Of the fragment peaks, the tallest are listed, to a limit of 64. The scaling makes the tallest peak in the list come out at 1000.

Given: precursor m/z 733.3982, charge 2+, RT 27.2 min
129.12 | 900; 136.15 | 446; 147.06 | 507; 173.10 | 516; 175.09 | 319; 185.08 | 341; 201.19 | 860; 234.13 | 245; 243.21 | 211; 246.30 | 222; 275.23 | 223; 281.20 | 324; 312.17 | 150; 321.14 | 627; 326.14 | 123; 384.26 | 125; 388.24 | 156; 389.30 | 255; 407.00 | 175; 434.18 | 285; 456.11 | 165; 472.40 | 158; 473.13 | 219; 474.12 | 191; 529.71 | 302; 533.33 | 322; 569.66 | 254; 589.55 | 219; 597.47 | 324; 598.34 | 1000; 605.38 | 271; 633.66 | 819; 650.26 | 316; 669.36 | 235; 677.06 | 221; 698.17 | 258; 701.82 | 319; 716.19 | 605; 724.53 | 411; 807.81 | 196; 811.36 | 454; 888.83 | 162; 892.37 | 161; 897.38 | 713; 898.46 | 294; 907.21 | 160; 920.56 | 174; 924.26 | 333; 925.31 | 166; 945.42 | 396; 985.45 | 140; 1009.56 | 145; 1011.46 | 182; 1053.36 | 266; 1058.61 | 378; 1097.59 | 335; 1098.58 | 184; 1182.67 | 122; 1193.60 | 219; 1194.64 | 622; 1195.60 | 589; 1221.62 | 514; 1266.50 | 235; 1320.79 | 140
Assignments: 147.06 is y1 +K, 275.23 is y2 +K, 388.24 is y3 +I, 897.38 is y8, 1097.59 is y10 +SI, 1194.64 is y11 +P, 633.66 is y12²⁺ +A, 201.19 is b2 +SI, 456.11 is b5 +APS, 129.12 is y1-H2O, 945.42 is b10-H2O, 173.10 is a2, 724.53 is precursor-H2O²⁺, 136.15 is imm Y, 898.46 is y8 iso1, 1098.58 is y10 iso1, 1195.60 is y11 iso1
Suggested sequence: SIAPSIYGSSDIKK, probability 99%
PTMs: none; Elemental formula: C65H108N16O22; Backbone bonds with an ion: 8 of 13; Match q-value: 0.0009

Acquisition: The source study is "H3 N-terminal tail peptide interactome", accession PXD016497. The sample analysed here came from Xenopus laevis. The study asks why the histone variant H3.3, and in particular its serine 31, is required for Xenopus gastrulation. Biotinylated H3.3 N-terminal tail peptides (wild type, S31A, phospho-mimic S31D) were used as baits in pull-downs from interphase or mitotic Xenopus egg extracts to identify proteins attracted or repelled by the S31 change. Recorded for this sample: material: egg extract; extract: biotinylated H3.3 N-terminal tail peptide pull-down, streptavidin beads. Proteins were cut into peptides with trypsin. Instrument: Orbitrap Fusion, HCD. MS2 resolution: low (0.5 m/z tolerance).